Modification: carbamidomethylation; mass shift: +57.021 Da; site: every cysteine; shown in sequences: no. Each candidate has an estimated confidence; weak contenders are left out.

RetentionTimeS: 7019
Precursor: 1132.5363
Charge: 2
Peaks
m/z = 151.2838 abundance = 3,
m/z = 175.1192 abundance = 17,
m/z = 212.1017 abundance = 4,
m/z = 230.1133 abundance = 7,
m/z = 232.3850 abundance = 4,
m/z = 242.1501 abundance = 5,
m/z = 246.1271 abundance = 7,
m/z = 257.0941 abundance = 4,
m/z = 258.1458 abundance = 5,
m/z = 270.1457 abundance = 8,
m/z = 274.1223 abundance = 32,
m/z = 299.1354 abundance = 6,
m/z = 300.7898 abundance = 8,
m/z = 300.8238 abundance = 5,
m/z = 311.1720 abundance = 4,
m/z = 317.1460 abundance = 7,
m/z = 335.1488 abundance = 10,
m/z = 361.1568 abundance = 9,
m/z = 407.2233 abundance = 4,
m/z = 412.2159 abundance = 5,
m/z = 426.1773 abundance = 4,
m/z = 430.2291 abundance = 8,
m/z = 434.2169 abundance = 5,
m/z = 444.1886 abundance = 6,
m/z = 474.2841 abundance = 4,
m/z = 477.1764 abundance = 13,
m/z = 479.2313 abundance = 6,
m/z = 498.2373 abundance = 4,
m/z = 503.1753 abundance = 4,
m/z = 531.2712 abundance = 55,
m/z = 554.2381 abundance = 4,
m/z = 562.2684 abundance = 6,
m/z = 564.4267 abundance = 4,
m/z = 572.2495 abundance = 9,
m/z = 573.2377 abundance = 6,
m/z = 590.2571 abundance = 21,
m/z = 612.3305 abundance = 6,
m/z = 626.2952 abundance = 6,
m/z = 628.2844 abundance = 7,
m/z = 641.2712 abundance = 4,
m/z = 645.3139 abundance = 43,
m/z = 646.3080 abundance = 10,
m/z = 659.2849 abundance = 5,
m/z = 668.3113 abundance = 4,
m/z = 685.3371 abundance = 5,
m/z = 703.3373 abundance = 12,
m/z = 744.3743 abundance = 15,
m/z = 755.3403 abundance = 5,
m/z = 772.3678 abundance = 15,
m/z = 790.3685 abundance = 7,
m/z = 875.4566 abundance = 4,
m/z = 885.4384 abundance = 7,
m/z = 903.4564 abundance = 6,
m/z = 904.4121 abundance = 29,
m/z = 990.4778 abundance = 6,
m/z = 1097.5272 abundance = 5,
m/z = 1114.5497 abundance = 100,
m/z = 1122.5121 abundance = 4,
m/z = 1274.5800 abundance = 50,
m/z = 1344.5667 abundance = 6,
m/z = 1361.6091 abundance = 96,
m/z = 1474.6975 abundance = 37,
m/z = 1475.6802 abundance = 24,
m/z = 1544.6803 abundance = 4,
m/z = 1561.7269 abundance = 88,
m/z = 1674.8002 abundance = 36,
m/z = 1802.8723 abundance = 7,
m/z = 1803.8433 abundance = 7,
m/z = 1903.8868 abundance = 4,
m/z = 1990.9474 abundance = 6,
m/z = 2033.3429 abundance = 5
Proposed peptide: LCSTQLSLSCPLCVNPVCR
Probability correct: 99%
PTMs: only the fixed ones | Molecular formula: C92H158N28O30S4 | Backbone bonds with an ion: 16 of 18 | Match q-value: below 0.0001 | Stretches of unproven order: L1-C2, P11-L12
Ions assigned:
* 1114.5497 = y(9)
* 1361.6091 = y(11)
* 1561.7269 = y(13)
* 531.2712 = y(4)
* 1274.5800 = y(10)
* 645.3139 = y(5)
* 1474.6975 = y(12)
* 1674.8002 = y(14)
* 274.1223 = b(2)
* 904.4121 = y(7)
* 590.2571 = b(5)
* 175.1192 = y(1)
* 772.3678 = b(7)-H2O
* 744.3743 = y(6)
* 477.1764 = internal CSTQ
* 703.3373 = b(6)
* 335.1488 = y(2)
* 572.2495 = b(5)-H2O
* 361.1568 = b(3)
* 430.2291 = internal STQL
* 246.1271 = a(2)
* 885.4384 = b(8)-H2O
* 317.1460 = internal STQ
* 790.3685 = b(7)
* 1802.8723 = y(15)
* 628.2844 = y(5)-NH3
* 230.1133 = internal TQ
* 299.1354 = internal STQ-H2O
* 573.2377 = b(5)-NH3
* 1990.9474 = y(17)
* 562.2684 = a(5)
* 1344.5667 = y(11)-NH3
* 903.4564 = b(8)
* 990.4778 = b(9)
* 444.1886 = b(4)-H2O
* 242.1501 = internal QL
* 434.2169 = y(3)
* 685.3371 = b(6)-H2O
* 1097.5272 = y(9)-NH3
* 1903.8868 = y(16)
* 311.1720 = internal VNP
* 1544.6803 = y(13)-NH3
* 212.1017 = internal NP

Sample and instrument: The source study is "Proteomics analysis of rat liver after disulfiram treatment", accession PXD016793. Sample species: Rattus norvegicus. Conditions of this sample: strain: Sprague-Dawley; material: liver; treatment: none (standard diet alone); dose: 0 mg/kg body weight; medium: standard diet; time: 12 weeks. Digestion protease: trypsin. The measurements used Q Exactive as the mass spectrometer and HCD for fragmentation.